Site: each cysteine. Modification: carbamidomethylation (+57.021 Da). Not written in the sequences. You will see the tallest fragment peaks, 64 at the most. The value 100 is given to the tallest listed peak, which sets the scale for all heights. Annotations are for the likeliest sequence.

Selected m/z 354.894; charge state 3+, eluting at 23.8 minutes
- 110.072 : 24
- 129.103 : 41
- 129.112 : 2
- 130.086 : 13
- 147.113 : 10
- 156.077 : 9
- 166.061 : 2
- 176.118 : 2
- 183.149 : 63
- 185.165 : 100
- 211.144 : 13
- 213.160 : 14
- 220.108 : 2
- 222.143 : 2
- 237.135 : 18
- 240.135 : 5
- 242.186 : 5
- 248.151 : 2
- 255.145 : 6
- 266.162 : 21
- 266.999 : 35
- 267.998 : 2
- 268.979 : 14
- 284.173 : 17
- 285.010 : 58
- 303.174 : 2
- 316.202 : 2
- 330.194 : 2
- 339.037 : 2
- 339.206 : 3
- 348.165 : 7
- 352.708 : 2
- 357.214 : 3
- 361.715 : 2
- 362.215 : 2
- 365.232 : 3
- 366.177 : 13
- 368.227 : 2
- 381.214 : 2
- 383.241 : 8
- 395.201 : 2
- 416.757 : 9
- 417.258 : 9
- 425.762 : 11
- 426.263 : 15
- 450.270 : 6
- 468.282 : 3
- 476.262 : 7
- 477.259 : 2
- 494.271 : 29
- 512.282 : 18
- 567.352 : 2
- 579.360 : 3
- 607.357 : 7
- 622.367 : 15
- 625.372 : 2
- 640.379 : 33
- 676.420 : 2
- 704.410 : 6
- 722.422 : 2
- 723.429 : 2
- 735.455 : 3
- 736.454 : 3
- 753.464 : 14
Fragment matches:
ion	m/z
y1+	147.11
y2+	284.17
y3+	383.24
y4+	512.28
y5+	640.38
y6+	753.46
y7++	425.76
b2+	213.16
y1-H2O+	129.10
y1-NH3+	130.09
y2-H2O+	266.16
y3-H2O+	365.23
y4-H2O+	494.27
y5-H2O+	622.37
y6-H2O+	735.46
y6-H2O++	368.23
y7-H2O++	416.76
b8-NH3++	450.27
a2+	185.17
IP-CO internal	183.15
IP internal	211.14
VH internal	237.14
LK internal	242.19
KEV-H2O internal	339.21
EVH-H2O internal	348.17
KEV internal	357.21
EVH internal	366.18
PLKE internal	468.28
PLKEV internal	567.35
PLKEVH internal	704.41
immonium H	110.07
y7-H2O++ isotope	417.26
Proposed peptide: VIPLKEVHK - 99%
Modified residues: none
Theoretical neutral mass: 1061.6597 Da
Explained intensity: 72%
Taxon: Homo sapiens
Precursor neutral mass: 1061.660 Da
Residues the ladder does not order: V1-I2

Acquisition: Biological source: Homo sapiens. The enzyme used for digestion was trypsin. Fragmentation technique: HCD.